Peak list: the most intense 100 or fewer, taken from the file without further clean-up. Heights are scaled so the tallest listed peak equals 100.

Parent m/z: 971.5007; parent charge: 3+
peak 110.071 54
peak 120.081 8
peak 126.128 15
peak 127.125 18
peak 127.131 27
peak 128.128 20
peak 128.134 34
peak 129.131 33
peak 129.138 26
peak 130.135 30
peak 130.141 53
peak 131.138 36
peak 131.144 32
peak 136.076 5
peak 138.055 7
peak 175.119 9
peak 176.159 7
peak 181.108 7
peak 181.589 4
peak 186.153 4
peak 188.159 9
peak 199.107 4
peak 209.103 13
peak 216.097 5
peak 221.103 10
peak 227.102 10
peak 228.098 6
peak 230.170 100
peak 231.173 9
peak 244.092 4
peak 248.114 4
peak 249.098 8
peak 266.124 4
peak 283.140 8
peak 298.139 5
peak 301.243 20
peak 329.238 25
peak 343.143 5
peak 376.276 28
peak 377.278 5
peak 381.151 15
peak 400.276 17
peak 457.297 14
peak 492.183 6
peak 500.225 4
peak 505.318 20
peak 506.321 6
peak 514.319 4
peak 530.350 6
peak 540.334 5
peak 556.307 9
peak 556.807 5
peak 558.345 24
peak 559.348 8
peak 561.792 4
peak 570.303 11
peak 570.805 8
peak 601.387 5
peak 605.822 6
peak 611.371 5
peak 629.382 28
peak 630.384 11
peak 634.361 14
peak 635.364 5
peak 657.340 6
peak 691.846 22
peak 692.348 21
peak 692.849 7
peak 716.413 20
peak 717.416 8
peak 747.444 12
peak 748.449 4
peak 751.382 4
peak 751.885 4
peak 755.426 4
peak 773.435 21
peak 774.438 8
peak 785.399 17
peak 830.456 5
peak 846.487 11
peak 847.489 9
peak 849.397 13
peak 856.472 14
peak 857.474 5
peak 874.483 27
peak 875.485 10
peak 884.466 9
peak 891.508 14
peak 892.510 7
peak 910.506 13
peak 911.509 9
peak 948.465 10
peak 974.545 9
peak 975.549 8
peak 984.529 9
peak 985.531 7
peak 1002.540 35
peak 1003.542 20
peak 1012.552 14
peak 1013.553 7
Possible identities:
* [+229.1629]-VAGTASGTQHAGDFIC[+57.0215]TVYLEEK[+229.1629] | very high, 99%
Chemical formula: C122[13C]8H204N30[15N]2O41S; Precursor error: +0.4 ppm; Intensity explained: 83%; Measured neutral mass: 2911.480 Da; Order not fixed by the main ion series: G12-D13, F14-V18
Peak identities:
immonium H: 110.07
immonium F: 120.08
reporter ion: 126.13
reporter ion: 127.13
reporter ion: 127.13
reporter ion: 128.13
reporter ion: 128.13
reporter ion: 129.13
reporter ion: 129.14
reporter ion: 130.14
reporter ion: 130.14
reporter ion: 131.14
reporter ion: 131.14
immonium Y: 136.08
int HA-CO: 181.11
int HA: 209.10
int ASG: 216.10
cleaved tag: 230.17
cleaved tag+i: 231.17
int AGD: 244.09
int QH: 266.12
a1: 301.24
b1: 329.24
y1: 376.28
y1+i: 377.28
int HAGD: 381.15
b2: 400.28
b3: 457.30
y2: 505.32
y2+i: 506.32
a4: 530.35
b4-H2O: 540.33
b4: 558.35
b4+i: 559.35
b10-NH3(2+): 561.79
b10(2+): 570.30
b10(2+)+i: 570.81
a5: 601.39
b11(2+): 605.82
b5-H2O: 611.37
b5: 629.38
b5+i: 630.38
y3: 634.36
y3+i: 635.36
b13(2+): 691.85
b13(2+)+i: 692.35
b13(2+)+2i: 692.85
b6: 716.41
b6+i: 717.42
y4: 747.44
y4+i: 748.45
b7-H2O: 755.43
b7: 773.44
b7+i: 774.44
a8: 846.49
a8+i: 847.49
b8-H2O: 856.47
b8-H2O+i: 857.47
b8: 874.48
b8+i: 875.49
y5: 910.51
y5+i: 911.51
a9: 974.55
a9+i: 975.55
b9-H2O: 984.53
b9-H2O+i: 985.53
b9: 1002.54
b9+i: 1003.54

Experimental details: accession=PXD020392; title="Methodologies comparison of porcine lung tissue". The biological material was derived from Sus scrofa domesticus. Experimental condition: material: lung tissue; tmt mix: control and hydrogen sulfide inhalation lung samples; fraction: fraction 4. The proteins were cleaved with trypsin. Peptides were fragmented with HCD and the spectra were recorded on Orbitrap Fusion Lumos.